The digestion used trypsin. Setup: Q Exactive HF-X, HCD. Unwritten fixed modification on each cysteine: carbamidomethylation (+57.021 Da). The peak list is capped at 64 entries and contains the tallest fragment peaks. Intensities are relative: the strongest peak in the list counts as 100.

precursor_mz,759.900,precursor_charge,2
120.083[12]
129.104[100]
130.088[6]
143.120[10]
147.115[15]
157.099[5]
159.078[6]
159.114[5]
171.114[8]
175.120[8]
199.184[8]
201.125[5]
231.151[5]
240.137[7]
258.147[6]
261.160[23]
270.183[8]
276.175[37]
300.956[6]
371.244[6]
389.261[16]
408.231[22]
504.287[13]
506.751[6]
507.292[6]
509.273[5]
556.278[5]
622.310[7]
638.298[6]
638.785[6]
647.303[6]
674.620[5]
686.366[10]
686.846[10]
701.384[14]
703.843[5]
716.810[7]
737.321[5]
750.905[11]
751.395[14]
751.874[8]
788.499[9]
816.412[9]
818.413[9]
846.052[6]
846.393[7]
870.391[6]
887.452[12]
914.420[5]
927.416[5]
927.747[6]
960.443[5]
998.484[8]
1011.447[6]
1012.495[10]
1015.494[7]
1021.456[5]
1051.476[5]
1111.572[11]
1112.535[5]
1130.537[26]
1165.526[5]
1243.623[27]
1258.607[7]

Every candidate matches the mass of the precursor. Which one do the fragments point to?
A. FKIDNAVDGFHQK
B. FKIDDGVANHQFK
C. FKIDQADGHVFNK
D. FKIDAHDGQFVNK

Candidate C, FKIDQADGHVFNK. Count of matched b and y ions: 10 for A, 10 for B, 21 for C and 15 for D.

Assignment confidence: almost certain
Labelled peaks: 147.115 = y1 | 261.160 = y2 | 408.231 = y3 | 507.292 = y4 | 701.384 = y6 | 816.412 = y7 | 887.452 = y8 | 1015.494 = y9 | 1130.537 = y10 | 1243.623 = y11 | 622.310 = y11++ | 686.366 = y12++ | 276.175 = b2 | 389.261 = b3 | 504.287 = b4 | 818.413 = b7 | 1012.495 = b9 | 506.751 = b9++ | 1111.572 = b10 | 556.278 = b10++ | 686.846 = b12++ | 129.104 = y1-H2O | 130.088 = y1-NH3 | 998.484 = y9-NH3 | 1112.535 = y10-H2O | 371.244 = b3-H2O | 750.905 = precursor-H2O++ | 751.395 = precursor-NH3++ | 120.083 = F immonium